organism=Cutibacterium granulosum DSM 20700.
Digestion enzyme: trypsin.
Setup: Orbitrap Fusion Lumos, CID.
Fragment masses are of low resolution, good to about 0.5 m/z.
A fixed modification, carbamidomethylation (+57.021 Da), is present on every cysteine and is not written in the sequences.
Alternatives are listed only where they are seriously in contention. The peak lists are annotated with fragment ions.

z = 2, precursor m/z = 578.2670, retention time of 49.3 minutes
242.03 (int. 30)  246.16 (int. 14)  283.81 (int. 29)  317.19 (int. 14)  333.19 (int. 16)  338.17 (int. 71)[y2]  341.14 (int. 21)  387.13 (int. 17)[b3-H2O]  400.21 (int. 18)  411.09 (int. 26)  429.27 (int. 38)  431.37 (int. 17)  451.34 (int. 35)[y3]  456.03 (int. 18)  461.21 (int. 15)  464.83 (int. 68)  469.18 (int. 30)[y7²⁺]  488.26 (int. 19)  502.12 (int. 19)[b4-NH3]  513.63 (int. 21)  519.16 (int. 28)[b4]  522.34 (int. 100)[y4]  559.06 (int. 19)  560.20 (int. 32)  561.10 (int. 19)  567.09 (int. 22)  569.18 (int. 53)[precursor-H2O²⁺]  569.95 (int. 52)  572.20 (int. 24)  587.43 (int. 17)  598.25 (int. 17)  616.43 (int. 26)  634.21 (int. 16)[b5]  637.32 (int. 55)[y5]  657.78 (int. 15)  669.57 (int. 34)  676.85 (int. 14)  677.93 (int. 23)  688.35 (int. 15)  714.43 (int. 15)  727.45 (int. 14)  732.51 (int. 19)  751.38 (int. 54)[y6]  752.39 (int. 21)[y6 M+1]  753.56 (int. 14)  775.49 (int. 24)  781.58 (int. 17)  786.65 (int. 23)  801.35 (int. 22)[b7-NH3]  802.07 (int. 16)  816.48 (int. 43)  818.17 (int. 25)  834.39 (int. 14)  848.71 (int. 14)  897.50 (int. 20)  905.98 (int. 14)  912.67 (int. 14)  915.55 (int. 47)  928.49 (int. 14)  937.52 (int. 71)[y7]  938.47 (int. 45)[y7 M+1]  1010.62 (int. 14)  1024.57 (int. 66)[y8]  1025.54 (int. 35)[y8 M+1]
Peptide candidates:
* MSWNDALYR (99%)
Mods: none; Chemical formula: C51H74N14O15S; Calculated monoisotopic mass: 1154.5179 Da; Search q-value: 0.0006